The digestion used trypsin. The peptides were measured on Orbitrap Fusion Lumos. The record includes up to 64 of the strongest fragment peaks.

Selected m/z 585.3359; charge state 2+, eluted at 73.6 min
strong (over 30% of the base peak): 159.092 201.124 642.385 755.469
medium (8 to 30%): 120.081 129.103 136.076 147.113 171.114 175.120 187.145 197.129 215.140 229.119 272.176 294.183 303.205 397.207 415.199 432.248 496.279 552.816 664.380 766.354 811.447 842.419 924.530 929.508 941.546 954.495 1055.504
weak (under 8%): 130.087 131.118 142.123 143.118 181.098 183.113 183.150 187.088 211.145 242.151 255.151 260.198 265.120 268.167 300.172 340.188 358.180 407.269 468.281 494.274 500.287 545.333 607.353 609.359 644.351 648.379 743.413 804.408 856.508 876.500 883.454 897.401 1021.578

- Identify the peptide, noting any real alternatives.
  DLWLPLEGVK 99%

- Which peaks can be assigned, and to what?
  129.103 (y1-H2O); 130.087 (y1-NH3); 147.113 (y1); 159.092 (W immonium); 183.150 (int LP-CO); 201.124 (a2); 211.145 (int LP); 229.119 (b2); 272.176 (int LW-CO); 300.172 (int LW); 303.205 (y3); 340.188 (int PLE); 397.207 (int PLEG); 415.199 (b3); 432.248 (y4); 496.279 (int PLEGV); 545.333 (y5); 642.385 (y6); 755.469 (y7); 924.530 (y8-NH3); 941.546 (y8)